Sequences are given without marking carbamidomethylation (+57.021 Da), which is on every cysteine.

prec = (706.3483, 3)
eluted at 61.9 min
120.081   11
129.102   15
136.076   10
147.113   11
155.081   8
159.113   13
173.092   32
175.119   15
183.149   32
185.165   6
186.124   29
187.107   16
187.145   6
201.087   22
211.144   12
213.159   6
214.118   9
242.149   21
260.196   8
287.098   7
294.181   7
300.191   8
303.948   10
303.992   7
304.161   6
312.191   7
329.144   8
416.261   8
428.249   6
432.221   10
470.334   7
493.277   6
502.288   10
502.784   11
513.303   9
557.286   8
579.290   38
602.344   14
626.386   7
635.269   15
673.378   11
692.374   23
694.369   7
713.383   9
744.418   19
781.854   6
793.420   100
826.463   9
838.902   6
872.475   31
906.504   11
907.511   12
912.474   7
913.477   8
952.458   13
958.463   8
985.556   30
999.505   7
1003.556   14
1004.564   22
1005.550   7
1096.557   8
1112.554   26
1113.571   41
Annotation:
y1 +K 147.11
y2 +L 260.20
y3^2+ +I 187.15
y4 +P 470.33
y5^2+ +E 300.19
y13^2+ 781.85
y16^2+ +DLL 952.46
b2 +NV 214.12
b3 +D 329.14
y1-H2O 129.10
a2 186.12
Rank 1: NVDLLSDMVQEHDEPILK + a sodium ion in place of a proton (+21.982 Da) (site open) (40%) or none of these (60%)

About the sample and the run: Source species: Homo sapiens. Experimental condition: strain: RD cell line; EV-A71 strain H; material: cells; medium: DMEM with 2% FBS; treatment: EV-A71 infection + Pien Tze Huang; dose: 20 µg/mL Pien Tze Huang; MOI 0.01; time: 24 h. Enzyme: trypsin. Which instrument and fragmentation? Q Exactive HF and HCD.